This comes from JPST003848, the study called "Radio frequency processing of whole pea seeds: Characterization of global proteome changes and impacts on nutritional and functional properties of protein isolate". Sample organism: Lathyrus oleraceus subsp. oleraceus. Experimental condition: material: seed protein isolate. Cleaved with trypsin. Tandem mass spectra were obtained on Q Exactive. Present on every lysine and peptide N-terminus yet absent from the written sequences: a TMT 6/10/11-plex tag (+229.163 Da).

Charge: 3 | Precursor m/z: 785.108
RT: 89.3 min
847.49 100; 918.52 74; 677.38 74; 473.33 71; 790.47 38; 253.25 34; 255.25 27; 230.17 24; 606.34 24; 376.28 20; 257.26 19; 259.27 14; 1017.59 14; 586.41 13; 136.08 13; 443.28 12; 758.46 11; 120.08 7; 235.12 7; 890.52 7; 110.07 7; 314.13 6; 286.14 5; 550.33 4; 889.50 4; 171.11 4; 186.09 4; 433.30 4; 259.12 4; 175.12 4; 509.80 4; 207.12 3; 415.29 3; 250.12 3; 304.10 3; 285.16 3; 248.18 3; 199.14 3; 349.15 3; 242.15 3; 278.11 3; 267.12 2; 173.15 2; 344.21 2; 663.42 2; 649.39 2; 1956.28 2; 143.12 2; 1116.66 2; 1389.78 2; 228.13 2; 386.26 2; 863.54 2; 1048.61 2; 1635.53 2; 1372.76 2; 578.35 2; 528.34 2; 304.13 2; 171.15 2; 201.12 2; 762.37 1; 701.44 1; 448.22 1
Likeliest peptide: GGVYALGAVVANYMGDLPK
Match confidence: 99%
Modifications: only the fixed ones | Calculated mass: 2352.2917 Da | Intensity explained: 75% | Cleavages seen: 15 of 18 | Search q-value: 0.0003 | Source protein: LanC-like protein gcl1 (KIW84_052735, A0A9D4WQT3) | Position in protein: 145-163 | Precursor neutral mass: 2352.302 Da | Residues the ladder does not order: G1-G2, A11-Y13
Peak identities:
ion	m/z
y1	376.28
y2	473.33
y3	586.41
y4	701.44
y5	758.46
y6	889.50
b2	344.21
b3	443.28
b4	606.34
b5	677.38
b6	790.47
b7	847.49
b8	918.52
b9	1017.59
b10	1116.66
a3	415.29
a4	578.35
a5	649.39
int(LG-CO)	143.12
int(LG)	171.11
int(VV-CO)	171.15
int(AN)	186.09
int(VV)	199.14
int(GAV)	228.13
int(ALG)	242.15
int(NY-CO)	250.12
int(NY)	278.11
int(VAN)	285.16
int(GDL)	286.14
int(MGD)	304.10
int(ANY)	349.15
int(VANY)	448.22
imm. Y	136.08
intact tag	230.17